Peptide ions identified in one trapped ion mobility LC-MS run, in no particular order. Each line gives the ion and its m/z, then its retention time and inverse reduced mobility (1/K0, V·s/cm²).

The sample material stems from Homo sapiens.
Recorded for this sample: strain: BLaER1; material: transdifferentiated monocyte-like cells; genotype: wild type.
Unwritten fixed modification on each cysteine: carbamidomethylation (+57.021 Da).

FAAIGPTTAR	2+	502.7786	27.4	0.817
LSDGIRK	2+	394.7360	5.4	0.751
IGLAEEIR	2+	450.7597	36.9	0.796
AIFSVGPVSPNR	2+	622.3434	53.8	0.912
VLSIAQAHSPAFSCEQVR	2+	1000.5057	47.9	1.191
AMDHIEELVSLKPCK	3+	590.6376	54.7	0.867
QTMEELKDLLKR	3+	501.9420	54.2	0.767
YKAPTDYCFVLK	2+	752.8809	53.2	1.003
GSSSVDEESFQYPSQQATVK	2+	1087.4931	43.5	1.163
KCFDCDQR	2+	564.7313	5.8	0.853
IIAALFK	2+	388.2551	52.2	0.737
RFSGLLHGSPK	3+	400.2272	14.0	0.754
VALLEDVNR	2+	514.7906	41.1	0.832
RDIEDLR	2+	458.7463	13.8	0.786
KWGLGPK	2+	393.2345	13.5	0.743
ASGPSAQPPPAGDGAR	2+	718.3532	10.6	0.948
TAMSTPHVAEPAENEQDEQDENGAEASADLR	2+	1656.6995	42.0	1.440
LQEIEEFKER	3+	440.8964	28.8	0.770
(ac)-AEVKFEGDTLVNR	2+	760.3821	45.9	1.016
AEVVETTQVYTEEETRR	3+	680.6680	33.6	0.911
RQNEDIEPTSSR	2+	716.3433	7.2	0.959
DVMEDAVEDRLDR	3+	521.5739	51.2	0.788
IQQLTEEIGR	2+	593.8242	34.7	0.899
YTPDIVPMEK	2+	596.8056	46.1	0.897
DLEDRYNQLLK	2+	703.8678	50.2	1.003
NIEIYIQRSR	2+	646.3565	39.1	0.982
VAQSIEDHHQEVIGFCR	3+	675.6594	33.6	0.912
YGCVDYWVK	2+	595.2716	49.0	0.916
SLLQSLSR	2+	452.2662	42.6	0.800
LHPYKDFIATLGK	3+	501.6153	50.5	0.806
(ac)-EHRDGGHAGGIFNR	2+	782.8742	28.1	1.006
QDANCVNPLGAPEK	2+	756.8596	29.5	0.979
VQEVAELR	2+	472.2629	16.2	0.797
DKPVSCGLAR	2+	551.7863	8.9	0.865
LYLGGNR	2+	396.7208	14.2	0.763